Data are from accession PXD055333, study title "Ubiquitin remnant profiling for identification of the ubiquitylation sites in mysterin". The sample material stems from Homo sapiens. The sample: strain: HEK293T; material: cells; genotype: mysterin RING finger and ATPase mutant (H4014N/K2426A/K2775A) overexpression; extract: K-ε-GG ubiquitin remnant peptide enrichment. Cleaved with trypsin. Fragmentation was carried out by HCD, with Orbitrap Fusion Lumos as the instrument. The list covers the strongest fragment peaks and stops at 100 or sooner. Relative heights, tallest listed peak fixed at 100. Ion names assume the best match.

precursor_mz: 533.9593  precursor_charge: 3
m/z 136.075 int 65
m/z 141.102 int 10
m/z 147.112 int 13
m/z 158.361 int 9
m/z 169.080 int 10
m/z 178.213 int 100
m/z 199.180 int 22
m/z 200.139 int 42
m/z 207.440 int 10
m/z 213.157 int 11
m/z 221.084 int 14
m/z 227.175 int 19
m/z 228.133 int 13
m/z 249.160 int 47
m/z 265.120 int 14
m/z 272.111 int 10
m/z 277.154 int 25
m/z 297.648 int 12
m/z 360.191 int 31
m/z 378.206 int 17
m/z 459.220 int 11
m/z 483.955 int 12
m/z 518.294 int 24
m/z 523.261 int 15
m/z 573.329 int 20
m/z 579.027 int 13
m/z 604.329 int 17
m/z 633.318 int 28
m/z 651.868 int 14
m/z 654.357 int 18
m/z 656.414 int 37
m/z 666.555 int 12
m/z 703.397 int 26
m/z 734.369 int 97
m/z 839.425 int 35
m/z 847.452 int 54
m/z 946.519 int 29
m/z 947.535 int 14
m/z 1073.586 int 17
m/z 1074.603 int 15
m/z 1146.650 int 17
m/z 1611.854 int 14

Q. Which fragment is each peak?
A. 734.369 y5 | 136.075 imm. Y | 847.452 y6 | 249.160 a2 | 946.519 y7 | 633.318 y4 | 277.154 b2 | 518.294 y3 | 265.120 YT internal | 147.112 y1 | 459.220 TDK(+114.04) internal

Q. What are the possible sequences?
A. YLYTLVITDK(+114.04)EK - strong, 95%

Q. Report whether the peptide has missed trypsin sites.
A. It has none.

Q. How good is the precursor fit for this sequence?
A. m/z (calc) = 533.9591; error = +0.3 ppm.